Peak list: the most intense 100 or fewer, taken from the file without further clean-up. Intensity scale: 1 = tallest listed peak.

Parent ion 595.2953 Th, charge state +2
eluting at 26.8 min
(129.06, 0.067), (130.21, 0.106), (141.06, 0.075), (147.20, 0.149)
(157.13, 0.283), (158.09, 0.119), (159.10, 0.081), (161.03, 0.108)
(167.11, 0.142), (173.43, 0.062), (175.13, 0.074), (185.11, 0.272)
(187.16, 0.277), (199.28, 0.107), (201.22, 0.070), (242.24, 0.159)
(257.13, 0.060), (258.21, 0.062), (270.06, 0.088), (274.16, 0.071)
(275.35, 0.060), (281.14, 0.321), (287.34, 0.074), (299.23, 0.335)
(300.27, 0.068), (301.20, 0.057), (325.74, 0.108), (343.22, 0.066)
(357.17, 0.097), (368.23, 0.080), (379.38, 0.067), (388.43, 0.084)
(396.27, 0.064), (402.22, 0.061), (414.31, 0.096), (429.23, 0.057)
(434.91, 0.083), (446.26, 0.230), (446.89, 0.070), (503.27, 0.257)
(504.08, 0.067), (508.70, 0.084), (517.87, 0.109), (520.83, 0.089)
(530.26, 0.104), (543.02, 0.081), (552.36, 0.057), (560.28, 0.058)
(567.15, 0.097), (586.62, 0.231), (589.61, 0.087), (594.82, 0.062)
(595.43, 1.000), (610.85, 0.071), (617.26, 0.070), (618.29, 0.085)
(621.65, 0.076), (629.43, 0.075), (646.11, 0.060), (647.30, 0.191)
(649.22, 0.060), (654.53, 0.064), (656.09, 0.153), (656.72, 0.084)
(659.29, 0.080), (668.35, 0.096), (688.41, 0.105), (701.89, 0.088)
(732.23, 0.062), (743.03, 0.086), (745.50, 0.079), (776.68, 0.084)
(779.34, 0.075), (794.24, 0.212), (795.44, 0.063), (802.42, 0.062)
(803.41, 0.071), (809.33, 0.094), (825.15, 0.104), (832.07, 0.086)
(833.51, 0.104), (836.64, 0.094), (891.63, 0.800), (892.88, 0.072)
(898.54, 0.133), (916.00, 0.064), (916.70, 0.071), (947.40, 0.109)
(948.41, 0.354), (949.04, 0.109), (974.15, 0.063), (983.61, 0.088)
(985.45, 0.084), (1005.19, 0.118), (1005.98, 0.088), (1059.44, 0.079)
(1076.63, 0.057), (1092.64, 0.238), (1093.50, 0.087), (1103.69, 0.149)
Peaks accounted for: 891.63 (y8), 299.23 (b3), 281.14 (b3-H2O or y5²⁺), 157.13 (a2), 185.11 (b2), 503.27 (y4), 1092.64 (y10), 586.62 (prec-H2O²⁺), 446.26 (y8²⁺), 794.24 (y7), 647.30 (y6), 147.20 (y1), 167.11 (b2-H2O), 1093.50 (y10+i), 388.43 (y3), 368.23 (a4), 504.08 (y4+i), 396.27 (b4), 802.42 (b8), 258.21 (y2-NH3), 257.13 (y2-H2O), 560.28 (y5)
Likeliest peptide: PSNPFSGDLQK, very strong
Monoisotopic mass: 1188.5775 Da
Error: -1.2 ppm
Matched intensity: 35%
Bonds covered: 9 of 10
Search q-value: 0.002

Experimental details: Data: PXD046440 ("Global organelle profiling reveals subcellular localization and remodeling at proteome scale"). The study covers Homo sapiens and Human coronavirus OC43. Experimental condition: strain: HEK293; material: cells. Protein digestion was performed with trypsin. Acquired on Orbitrap Fusion Lumos with HCD. Fragment m/z values are accurate only to about 0.5.